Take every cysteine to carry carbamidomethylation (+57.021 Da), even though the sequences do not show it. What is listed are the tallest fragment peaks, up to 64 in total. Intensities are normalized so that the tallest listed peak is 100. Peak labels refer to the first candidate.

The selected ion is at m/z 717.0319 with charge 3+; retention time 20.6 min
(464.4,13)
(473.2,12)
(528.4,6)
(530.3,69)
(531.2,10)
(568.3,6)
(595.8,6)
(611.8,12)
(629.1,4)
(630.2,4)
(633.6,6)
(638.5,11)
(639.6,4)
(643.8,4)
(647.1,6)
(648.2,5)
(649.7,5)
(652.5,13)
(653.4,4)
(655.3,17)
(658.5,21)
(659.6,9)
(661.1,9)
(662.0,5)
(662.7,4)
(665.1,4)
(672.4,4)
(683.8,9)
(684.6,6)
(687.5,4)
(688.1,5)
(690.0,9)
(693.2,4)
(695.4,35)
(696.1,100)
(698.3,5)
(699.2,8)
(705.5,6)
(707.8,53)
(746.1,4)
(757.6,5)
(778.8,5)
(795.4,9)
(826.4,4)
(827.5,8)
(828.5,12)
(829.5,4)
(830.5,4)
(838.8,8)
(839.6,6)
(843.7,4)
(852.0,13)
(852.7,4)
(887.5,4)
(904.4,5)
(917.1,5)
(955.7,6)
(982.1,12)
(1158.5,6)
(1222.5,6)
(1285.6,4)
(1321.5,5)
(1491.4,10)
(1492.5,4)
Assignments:
ion	m/z
y6	530.3
y7	658.5
y19+++	655.3
y10++	464.4
y17++	852.0
b12-H2O++	652.5
y9	828.5
y5	473.2
y19++	982.1
b11++	611.8
y6 iso1	531.2
y16++	795.4
y7 iso1	659.6
b11	1222.5
b12	1321.5
b17++	887.5
y13++	629.1
y9 iso1	829.5
Plausible peptides:
1. VSMENGM[Oxidation]KTVEVAVKGPGSGR (prob. 0.95)
2. VSM[Oxidation]ENGMKTVEVAVKGPGSGR (prob. 0.05)
Localization is not certain.
Modified residues: oxidation on M7 | Chemical formula: C88H153N27O31S2 | Monoisotopic mass: 2148.0667 Da | Precursor error: +3.3 ppm | Share of listed intensity explained: 36% | Cleavages seen: 10 of 20 | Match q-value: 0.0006 | Observed mass: 2148.074 Da | Order not shown by the fragments: V1-S2, M3-E4, G6-K8, T9-E11, A13-V14, G18-R21

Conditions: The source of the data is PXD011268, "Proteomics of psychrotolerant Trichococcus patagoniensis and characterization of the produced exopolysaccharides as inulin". The sample under study is from Trichococcus patagoniensis. Sample details: strain: DSM 18806T; material: cells; treatment: growth at 30 °C; extract: French press lysate, in-gel tryptic digest; fraction: gel slice d. Protein digestion was performed with trypsin. MS/MS on LTQ Orbitrap, fragmentation by CID. Low-resolution MS/MS; allow 0.5 m/z on fragment masses.